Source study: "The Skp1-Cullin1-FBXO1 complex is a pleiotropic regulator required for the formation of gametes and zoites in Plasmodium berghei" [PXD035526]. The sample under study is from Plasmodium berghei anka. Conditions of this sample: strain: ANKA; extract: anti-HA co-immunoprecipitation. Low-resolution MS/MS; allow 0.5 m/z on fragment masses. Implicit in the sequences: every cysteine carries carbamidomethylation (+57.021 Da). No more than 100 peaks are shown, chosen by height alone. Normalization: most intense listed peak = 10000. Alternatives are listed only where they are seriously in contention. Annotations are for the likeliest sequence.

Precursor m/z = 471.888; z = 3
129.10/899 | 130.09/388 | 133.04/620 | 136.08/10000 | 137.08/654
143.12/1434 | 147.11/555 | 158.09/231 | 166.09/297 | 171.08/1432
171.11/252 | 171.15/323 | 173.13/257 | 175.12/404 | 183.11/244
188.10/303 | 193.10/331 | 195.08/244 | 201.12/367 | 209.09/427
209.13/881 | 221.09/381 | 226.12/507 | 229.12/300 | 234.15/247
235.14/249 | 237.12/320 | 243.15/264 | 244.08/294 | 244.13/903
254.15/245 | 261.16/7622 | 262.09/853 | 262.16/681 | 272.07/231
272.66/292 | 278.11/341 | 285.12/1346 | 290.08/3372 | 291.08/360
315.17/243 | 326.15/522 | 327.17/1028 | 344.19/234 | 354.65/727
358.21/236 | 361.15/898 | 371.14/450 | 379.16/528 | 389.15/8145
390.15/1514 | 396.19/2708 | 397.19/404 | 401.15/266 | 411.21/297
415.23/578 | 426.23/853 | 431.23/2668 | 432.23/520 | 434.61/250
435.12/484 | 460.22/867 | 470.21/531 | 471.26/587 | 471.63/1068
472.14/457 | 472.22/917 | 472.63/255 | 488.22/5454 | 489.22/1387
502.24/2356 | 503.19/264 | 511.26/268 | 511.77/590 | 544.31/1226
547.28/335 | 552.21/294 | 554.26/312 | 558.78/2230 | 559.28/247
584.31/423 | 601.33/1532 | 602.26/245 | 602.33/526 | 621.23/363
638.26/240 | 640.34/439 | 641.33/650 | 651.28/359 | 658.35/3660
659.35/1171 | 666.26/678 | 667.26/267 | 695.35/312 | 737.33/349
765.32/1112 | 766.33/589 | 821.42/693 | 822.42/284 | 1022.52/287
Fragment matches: {"175.12": "y1 +R", "401.15": "y3 +Q(deam)P", "431.23": "y7-H3PO4^2", "488.22": "y8-H3PO4^2", "327.17": "b6-H3PO4^2", "136.08": "Y immonium"}
Candidates: {"LNNIS(ph)EVYQ(deam)PR": "tentative, 60%", "LN(deam)NIS(ph)EVYQPR": "doubtful, 35%"}
Localization is not certain.
Measured neutral mass: 1412.642 Da